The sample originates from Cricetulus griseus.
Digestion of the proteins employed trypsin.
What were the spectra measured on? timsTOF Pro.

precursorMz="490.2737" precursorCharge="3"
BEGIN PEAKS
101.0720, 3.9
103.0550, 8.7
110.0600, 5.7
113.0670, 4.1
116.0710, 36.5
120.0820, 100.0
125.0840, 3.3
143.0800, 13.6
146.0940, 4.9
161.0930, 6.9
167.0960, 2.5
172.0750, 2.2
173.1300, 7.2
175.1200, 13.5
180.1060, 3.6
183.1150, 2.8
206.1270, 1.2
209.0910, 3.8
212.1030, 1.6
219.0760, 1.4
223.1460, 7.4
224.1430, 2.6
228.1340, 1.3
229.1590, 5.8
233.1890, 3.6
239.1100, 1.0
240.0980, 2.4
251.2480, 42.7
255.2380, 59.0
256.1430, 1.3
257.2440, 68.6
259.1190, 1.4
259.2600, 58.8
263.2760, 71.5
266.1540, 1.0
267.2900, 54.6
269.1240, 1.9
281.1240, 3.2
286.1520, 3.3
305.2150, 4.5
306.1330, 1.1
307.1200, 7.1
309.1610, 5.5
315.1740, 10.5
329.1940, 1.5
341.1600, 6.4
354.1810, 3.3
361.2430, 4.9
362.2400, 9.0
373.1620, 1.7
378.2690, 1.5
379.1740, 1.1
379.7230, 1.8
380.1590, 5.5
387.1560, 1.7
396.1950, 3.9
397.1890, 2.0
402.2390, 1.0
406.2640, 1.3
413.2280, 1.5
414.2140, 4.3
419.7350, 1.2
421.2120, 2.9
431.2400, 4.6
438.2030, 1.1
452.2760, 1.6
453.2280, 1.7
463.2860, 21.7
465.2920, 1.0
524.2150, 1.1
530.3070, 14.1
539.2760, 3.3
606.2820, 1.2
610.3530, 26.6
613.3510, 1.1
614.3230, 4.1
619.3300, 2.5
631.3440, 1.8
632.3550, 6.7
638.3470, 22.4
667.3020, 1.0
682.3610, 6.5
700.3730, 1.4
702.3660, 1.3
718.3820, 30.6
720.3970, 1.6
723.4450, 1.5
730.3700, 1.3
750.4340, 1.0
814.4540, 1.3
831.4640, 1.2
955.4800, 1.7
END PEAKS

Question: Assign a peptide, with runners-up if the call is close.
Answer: (tmtpro)-GEFISTVQQR, 99%

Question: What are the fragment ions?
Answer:
101.07  imm(Q)
120.08  imm(F)
175.12  y1
286.15  y2-NH3
305.22  cleaved tag
362.24  b1
413.23  y3-H2O
414.21  y3-NH3
431.24  y3
463.29  a2
530.31  y4
610.35  a3
613.35  y5-H2O
614.32  y5-NH3
631.34  y5
638.35  b3
700.37  y6-H2O
718.38  y6
814.45  y7-NH3
831.46  y7

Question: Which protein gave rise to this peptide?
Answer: Malate dehydrogenase (Mdh1, G3HDQ2), residues 221 to 230.

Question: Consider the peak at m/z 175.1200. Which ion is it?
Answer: It is y1 at m/z 175.1200: the last residue (R), charge 1+.

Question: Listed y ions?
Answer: y1, y3, y4, y5, y6 and y7.

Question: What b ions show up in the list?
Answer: b1 and b3.